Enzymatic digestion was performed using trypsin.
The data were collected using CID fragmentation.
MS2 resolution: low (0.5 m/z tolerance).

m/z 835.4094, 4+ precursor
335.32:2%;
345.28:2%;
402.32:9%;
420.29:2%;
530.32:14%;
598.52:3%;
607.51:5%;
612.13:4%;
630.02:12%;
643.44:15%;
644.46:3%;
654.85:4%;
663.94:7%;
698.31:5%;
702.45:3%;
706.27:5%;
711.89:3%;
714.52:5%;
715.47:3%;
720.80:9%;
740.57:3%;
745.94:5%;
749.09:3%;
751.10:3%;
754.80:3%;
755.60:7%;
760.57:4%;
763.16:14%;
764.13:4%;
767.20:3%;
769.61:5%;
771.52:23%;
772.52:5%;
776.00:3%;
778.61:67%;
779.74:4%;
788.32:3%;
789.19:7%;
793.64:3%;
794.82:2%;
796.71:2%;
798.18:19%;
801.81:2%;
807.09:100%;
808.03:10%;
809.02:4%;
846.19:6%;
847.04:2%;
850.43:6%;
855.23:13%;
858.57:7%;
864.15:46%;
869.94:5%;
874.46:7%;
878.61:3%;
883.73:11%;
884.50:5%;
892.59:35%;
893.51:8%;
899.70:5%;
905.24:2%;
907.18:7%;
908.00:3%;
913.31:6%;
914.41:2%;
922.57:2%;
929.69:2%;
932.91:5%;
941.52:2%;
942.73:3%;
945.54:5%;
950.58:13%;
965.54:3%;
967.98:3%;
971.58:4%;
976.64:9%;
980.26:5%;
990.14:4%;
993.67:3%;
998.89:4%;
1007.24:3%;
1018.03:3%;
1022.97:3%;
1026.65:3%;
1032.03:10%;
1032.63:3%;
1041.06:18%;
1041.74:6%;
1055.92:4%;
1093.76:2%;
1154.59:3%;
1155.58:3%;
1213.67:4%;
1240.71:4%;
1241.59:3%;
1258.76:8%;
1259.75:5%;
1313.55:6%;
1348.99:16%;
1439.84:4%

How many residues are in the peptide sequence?
It has 33 residues.

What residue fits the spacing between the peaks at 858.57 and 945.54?
Gap 86.97: serine (S), residue mass 87.03.

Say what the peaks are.
345.28 (y(3)), 402.32 (y(4)), 530.32 (y(5)), 630.02 (y(13)++), 643.44 (y(6)), 644.46 (y(6) 13C), 714.52 (y(7)), 771.52 (y(8)), 772.52 (y(8) 13C), 778.61 (y(16)++), 798.18 (y(17)-H2O++), 807.09 (y(17)++), 855.23 (b(16)-H2O++), 858.57 (y(9)), 864.15 (b(16)++), 883.73 (b(17)-H2O++), 892.59 (b(17)++), 945.54 (y(10)), 950.58 (y(20)++), 976.64 (b(19)++), 1032.03 (b(20)-H2O++), 1041.06 (b(20)++), 1213.67 (b(11)), 1240.71 (y(13)-H2O), 1241.59 (y(13)-H2O 13C), 1258.76 (y(13)), 1259.75 (y(13) 13C), 1348.99 (b(27)++), 1439.84 (b(13))

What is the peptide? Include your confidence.
LPHNATTGYEELLSEAGPAEPTDSSGALQGGLR
How sure: 0.99
Runners-up: none close

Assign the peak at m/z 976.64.
The peak at m/z 976.64 belongs to b(19)++, i.e. the first 19 residues (LPHNATTGYEELLSEAGPA), charge 2+.

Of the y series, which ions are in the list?
y3, y4, y5, y6, y7, y8, y9, y10, y13, y16, y17 and y20.

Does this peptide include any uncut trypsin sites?
Missed cleavages: none.

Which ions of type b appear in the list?
b11, b13, b16, b17, b19, b20 and b27.